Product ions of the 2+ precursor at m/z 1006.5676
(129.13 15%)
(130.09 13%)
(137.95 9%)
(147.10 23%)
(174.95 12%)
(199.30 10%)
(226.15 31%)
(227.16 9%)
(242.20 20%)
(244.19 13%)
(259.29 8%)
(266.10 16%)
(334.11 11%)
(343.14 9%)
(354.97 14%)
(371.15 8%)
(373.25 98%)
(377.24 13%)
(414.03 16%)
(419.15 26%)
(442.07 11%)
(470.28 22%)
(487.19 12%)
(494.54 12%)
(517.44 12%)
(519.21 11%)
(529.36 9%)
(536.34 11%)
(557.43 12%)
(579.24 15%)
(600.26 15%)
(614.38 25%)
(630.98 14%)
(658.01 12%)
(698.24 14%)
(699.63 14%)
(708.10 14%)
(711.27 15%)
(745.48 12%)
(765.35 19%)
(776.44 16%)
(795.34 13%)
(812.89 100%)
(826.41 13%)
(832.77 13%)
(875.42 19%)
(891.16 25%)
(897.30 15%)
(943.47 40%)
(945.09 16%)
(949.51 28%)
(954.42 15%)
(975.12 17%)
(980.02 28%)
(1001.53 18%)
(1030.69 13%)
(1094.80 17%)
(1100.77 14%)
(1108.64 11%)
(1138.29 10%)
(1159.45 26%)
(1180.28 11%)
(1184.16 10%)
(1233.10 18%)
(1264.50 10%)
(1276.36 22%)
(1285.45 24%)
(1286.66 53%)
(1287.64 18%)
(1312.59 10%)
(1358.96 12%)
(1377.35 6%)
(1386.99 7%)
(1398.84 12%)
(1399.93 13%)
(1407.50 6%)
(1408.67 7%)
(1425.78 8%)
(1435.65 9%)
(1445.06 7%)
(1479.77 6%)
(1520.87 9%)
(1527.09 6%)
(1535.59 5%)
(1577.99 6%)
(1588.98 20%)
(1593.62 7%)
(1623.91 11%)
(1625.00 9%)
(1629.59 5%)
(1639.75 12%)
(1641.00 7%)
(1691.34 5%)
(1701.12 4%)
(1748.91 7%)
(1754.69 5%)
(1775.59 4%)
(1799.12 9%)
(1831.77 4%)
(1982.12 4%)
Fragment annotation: 129.13 [y1-H2O], 147.10 [y1], 371.15 [b4-H2O], 373.25 [y3], 614.38 [y5 or b6], 812.89 [y15(2+)], 826.41 [y7], 1398.84 [y13 or b14], 1623.91 [y15], 1625.00 [y15 M+1], 1639.75 [b16]
First choice: LTSSPQISSTSPVIKIPEK (98%)
Modified residues: none
Mass error: +0.3 ppm
Matched intensity: 21%
Source protein: Ubinuclein-2 (ubn2.L, A0A974D4G4)
Protein's organism: Xenopus laevis
Observed mass: 2011.121 Da
Residues the ladder does not order: L1-S4, P5-P12, V13-I16, P17-E18

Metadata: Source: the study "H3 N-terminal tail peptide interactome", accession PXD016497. Sample: Xenopus laevis. Sample details: material: egg extract; extract: biotinylated H3.3 N-terminal tail peptide pull-down, streptavidin beads. The digestion used trypsin. Fragmentation: HCD; instrument: Orbitrap Fusion. Low-resolution MS/MS; allow 0.5 m/z on fragment masses.